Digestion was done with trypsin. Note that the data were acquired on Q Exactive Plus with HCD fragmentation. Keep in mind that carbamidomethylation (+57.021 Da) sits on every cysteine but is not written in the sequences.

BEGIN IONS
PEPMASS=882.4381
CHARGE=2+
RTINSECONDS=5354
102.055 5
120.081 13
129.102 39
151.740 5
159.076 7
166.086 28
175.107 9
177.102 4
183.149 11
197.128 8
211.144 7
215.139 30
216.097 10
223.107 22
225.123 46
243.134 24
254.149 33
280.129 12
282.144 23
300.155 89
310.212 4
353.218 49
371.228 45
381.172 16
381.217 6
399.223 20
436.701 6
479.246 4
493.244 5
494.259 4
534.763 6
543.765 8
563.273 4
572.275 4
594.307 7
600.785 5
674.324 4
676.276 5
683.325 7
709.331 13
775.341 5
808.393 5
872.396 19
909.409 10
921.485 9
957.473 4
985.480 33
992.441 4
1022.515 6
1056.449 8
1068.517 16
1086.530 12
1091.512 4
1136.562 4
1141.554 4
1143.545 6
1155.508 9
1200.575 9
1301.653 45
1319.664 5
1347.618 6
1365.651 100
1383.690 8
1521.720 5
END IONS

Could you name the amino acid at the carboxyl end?
Phenylalanine (F)

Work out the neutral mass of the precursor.
Subtract 1.00728 from the m/z and multiply the result by 2: 1762.862 Da.

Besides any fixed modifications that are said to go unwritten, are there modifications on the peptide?
Yes, the peptide carries oxidation on M8.

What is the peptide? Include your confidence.
- ELGVPIVM[Oxidation]HDYLTGGF (0.99)

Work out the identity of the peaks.
y1+ 166.09
y2+ 223.11
y3+ 280.13
y4+ 381.17
y5+ 494.26
y8+ 909.41
y9+ 1056.45
y10+ 1155.51
y12+ 1365.65
y12++ 683.33
b2+ 243.13
b3+ 300.16
b4+ 399.22
b12+ 1383.69
y9-CH4SO+ 992.44
y10-CH4SO+ 1091.51
y12-CH4SO+ 1301.65
y12-H2O++ 674.32
b2-H2O+ 225.12
b3-H2O+ 282.14
b4-H2O+ 381.22
a1+ 102.06
a2+ 215.14
a4+ 371.23
internal TG 159.08
internal PI-CO 183.15
internal VP 197.13
internal PI 211.14
internal TGG 216.10
internal GVP 254.15
internal VPI 310.21
internal PIVM[Oxidation]H 594.31
internal PIVM[Oxidation]HD 709.33
imm. F 120.08